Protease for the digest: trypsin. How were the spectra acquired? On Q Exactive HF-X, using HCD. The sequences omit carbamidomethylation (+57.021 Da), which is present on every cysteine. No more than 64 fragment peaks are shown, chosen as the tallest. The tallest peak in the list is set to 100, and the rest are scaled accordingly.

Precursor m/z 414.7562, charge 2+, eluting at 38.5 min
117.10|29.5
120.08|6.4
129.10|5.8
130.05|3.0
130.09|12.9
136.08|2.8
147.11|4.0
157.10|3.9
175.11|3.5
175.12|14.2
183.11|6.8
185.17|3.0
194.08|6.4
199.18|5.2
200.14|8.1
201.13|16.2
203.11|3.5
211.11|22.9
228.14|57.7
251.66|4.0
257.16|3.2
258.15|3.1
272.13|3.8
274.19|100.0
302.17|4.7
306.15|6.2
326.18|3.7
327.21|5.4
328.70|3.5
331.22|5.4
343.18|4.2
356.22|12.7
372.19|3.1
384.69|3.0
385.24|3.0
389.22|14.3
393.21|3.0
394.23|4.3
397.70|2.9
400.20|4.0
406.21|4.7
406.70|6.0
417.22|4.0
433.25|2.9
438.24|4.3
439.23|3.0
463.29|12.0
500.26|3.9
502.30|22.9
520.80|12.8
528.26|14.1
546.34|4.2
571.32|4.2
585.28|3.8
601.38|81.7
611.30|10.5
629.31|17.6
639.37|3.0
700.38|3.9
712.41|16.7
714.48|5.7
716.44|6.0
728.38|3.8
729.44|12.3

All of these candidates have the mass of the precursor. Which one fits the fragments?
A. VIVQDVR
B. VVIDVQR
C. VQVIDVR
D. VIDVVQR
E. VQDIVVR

C
For the b and y ions, the match counts are 3 for A, 1 for B, 8 for C, 1 for D and 4 for E.

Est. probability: 95%
Peak identities: 175.12: y1 | 200.14: a2 | 211.11: b2-NH3 | 228.14: b2 | 251.66: y4^2+ | 257.16: y2-NH3 | 274.19: y2 | 327.21: b3 | 356.22: y6-H2O^2+ | 372.19: y3-NH3 | 389.22: y3 | 502.30: y4 | 601.38: y5 | 712.41: y6-NH3 | 729.44: y6